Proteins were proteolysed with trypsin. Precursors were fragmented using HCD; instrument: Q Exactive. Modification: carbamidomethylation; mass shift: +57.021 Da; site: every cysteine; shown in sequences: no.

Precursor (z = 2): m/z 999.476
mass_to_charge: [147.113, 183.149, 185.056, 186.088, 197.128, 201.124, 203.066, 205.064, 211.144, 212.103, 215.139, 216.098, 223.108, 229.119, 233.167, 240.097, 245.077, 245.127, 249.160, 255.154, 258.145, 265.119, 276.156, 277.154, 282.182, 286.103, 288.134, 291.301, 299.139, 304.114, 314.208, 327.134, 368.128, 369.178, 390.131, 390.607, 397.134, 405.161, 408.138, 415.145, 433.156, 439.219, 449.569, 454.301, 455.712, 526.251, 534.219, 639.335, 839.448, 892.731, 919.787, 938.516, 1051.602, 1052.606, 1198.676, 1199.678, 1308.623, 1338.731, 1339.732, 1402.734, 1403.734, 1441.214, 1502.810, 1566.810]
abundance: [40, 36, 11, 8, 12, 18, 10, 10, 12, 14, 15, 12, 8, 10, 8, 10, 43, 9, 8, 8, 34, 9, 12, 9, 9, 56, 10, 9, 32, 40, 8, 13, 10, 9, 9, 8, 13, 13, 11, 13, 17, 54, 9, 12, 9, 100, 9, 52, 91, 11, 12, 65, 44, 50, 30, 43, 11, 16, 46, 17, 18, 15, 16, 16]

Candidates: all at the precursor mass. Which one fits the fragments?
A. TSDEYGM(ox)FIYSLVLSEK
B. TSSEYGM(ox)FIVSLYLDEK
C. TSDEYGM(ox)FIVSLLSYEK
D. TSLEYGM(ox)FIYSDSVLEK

C; TSDEYGM(ox)FIVSLLSYEK. Tally of matched b and y ions: 8 for A, 3 for B, 12 for C and 2 for D.

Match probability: 99%
Matched peaks: 147.113: y1, 276.156: y2, 439.219: y3, 526.251: y4, 639.335: y5, 839.448: y7, 938.516: y8, 1051.602: y9, 1198.676: y10, 1402.734: y12, 304.114: b3, 433.156: b4, 258.145: y2-H2O, 1338.731: y12-CH4SO, 286.103: b3-H2O, 415.145: b4-H2O, 405.161: a4, 185.056: int SD-H2O, 201.124: int SL, 203.066: int SD, 205.064: int GM(ox), 245.077: int DE, 314.208: int SLL, 368.128: int YGM(ox), 390.131: int DEY-H2O, 408.138: int DEY, 1052.606: y9 M+1, 1199.678: y10 M+1, 1403.734: y12 M+1